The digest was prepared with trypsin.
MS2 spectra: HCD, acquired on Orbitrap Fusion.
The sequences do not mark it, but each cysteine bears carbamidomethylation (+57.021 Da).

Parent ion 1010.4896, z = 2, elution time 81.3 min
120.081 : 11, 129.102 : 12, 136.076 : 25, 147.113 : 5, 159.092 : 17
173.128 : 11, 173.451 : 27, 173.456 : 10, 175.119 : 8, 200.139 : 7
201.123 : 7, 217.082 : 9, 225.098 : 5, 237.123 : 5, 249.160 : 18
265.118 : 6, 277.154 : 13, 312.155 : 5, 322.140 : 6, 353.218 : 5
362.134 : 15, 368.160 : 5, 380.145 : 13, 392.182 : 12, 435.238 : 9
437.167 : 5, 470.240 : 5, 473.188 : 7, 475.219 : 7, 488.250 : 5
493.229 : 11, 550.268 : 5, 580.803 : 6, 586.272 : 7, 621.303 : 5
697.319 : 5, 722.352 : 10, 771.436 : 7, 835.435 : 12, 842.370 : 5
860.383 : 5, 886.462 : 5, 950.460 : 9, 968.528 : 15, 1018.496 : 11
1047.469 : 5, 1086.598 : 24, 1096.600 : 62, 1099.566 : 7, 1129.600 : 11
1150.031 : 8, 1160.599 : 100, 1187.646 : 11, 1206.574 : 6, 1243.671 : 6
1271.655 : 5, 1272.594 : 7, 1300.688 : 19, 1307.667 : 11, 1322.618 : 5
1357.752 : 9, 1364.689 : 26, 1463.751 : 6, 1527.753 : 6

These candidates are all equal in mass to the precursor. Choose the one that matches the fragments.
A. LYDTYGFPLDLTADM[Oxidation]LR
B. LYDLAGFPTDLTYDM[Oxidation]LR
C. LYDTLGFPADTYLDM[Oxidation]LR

The peptide is LYDTYGFPLDLTADM[Oxidation]LR (A). Matching b and y ions: 16 for A, 6 for B and 7 for C.

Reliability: high
Interpreted peaks:
m/z 175.119: y1
m/z 435.238: y3
m/z 550.268: y4
m/z 621.303: y5
m/z 722.352: y6
m/z 835.435: y7
m/z 950.460: y8
m/z 1160.599: y10
m/z 580.803: y10^2+
m/z 1307.667: y11
m/z 1364.689: y12
m/z 1527.753: y13
m/z 277.154: b2
m/z 392.182: b3
m/z 493.229: b4
m/z 860.383: b7
m/z 771.436: y7-CH4SO
m/z 886.462: y8-CH4SO
m/z 1096.600: y10-CH4SO
m/z 1243.671: y11-CH4SO
m/z 1300.688: y12-CH4SO
m/z 1463.751: y13-CH4SO
m/z 475.219: b4-H2O
m/z 842.370: b7-H2O
m/z 249.160: a2
m/z 217.082: DT internal
m/z 237.123: TY-CO internal
m/z 265.118: TY internal
m/z 322.140: TYG internal
m/z 362.134: YDT-H2O internal
m/z 368.160: YGF internal
m/z 380.145: YDT internal
m/z 437.167: DTYG internal
m/z 120.081: immonium F
m/z 136.076: immonium Y